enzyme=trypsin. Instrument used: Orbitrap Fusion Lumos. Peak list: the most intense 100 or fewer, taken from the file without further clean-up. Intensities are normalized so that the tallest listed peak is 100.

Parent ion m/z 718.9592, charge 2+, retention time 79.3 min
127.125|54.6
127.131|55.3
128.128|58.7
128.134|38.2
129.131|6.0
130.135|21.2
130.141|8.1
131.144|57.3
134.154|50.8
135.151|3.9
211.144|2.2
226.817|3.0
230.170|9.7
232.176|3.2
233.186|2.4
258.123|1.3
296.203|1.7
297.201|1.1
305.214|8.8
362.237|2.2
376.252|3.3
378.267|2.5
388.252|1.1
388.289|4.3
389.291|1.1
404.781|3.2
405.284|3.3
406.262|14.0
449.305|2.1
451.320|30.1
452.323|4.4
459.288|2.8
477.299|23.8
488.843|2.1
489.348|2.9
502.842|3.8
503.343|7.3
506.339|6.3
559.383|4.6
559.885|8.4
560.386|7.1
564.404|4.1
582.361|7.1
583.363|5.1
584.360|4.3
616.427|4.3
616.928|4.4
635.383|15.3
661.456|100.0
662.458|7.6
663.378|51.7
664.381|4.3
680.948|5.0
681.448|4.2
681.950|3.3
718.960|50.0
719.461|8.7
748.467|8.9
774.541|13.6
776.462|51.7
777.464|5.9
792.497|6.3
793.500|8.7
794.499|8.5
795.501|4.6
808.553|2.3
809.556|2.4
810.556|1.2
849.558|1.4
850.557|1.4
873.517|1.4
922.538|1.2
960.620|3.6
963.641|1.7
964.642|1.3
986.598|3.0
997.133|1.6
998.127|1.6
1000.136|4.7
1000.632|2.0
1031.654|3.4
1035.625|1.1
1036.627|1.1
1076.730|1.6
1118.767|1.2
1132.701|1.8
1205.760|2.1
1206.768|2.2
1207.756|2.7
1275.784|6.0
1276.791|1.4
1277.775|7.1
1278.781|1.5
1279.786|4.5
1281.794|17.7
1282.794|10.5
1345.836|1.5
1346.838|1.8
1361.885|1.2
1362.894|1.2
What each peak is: 661.456 [y3+], 128.128 [reporter], 131.144 [reporter], 127.131 [reporter], 127.125 [reporter], 663.378 [b3+], 776.462 [b4+], 134.154 [reporter], 718.960 [parent++], 128.134 [reporter], 451.320 [y1+], 477.299 [b2+], 130.135 [reporter], 635.383 [a3+], 406.262 [b1+], 774.541 [y4+], 748.467 [a4+], 305.214 [whole tag], 719.461 [parent++ isotope], 130.141 [reporter], 662.458 [y3+ isotope], 129.131 [reporter], 777.464 [b4+ isotope], 452.323 [y1+ isotope], 664.381 [b3+ isotope], 564.404 [y2+], 135.151 [reporter], 960.620 [y5+], 1031.654 [y6+], 986.598 [b6+], 459.288 [b2-H2O+], 378.267 [a1+], 211.144 [int. IP], 449.305 [a2+], 873.517 [b5+], 258.123 [int. AW]
Candidate peptides:
  (tmtpro)-TAWIPLK(tmtpro)	confident, 99%
Modified residues: a TMTpro tag on the N-terminus and a TMTpro tag on K7 | Chemical formula: C57[13C]14H115N11[15N]4O15 | Theoretical neutral mass: 1435.9048 Da | Precursor error: -0.7 ppm | Share of listed intensity explained: 77% | Backbone bonds with an ion: 6 of 6 | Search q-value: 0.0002 | Measured neutral mass: 1435.904 Da